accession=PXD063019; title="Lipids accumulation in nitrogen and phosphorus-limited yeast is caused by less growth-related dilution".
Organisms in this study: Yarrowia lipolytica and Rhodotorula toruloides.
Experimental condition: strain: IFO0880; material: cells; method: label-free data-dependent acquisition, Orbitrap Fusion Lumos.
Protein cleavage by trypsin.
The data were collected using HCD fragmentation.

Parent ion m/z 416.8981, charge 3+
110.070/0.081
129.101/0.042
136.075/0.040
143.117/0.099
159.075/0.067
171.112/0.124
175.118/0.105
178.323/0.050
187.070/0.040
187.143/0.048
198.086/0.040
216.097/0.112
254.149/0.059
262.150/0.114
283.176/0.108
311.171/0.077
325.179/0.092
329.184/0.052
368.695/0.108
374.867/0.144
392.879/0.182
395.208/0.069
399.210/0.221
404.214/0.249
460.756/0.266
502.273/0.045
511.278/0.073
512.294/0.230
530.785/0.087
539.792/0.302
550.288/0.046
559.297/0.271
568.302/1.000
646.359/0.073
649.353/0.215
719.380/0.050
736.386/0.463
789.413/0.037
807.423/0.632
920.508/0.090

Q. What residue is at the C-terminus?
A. Arginine, R.

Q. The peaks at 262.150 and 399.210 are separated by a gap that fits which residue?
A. A gap of 137.060 fits histidine (H), residue mass 137.059.

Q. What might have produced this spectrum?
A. LGGTIASHLHSR
Estimated probability: 99%

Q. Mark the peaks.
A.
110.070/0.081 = imm(H)
129.101/0.042 = ?
136.075/0.040 = ?
143.117/0.099 = a2+
159.075/0.067 = GT internal
171.112/0.124 = b2+
175.118/0.105 = y1+
178.323/0.050 = ?
187.070/0.040 = ?
187.143/0.048 = ?
198.086/0.040 = GGT-H2O internal
216.097/0.112 = GGT internal
254.149/0.059 = ?
262.150/0.114 = y2+
283.176/0.108 = ?
311.171/0.077 = b4-H2O+
325.179/0.092 = y5++
329.184/0.052 = b4+
368.695/0.108 = y6++
374.867/0.144 = ?
392.879/0.182 = ?
395.208/0.069 = y7-H2O++
399.210/0.221 = y3+
404.214/0.249 = y7++
460.756/0.266 = y8++
502.273/0.045 = y9-H2O++
511.278/0.073 = y9++
512.294/0.230 = y4+
530.785/0.087 = y10-H2O++
539.792/0.302 = y10++
550.288/0.046 = ?
559.297/0.271 = y11-H2O++
568.302/1.000 = y11++
646.359/0.073 = ?
649.353/0.215 = y5+
719.380/0.050 = b8-H2O+
736.386/0.463 = y6+
789.413/0.037 = y7-H2O+
807.423/0.632 = y7+
920.508/0.090 = y8+

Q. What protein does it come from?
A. Gfd2/YDR514C-like C-terminal domain-containing protein (AAT19DRAFT_12851, A0A2T0ACV0, Rhodotorula toruloides), residues 158 to 169; the same sequence is also encoded elsewhere (other genes: 1).

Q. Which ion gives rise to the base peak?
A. Identity of m/z 568.302: y11++ - the last 11 residues (GGTIASHLHSR), charge 2+.

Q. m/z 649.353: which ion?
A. At m/z 649.353: y5+, corresponding to the last 5 residues (HLHSR), charge 1+.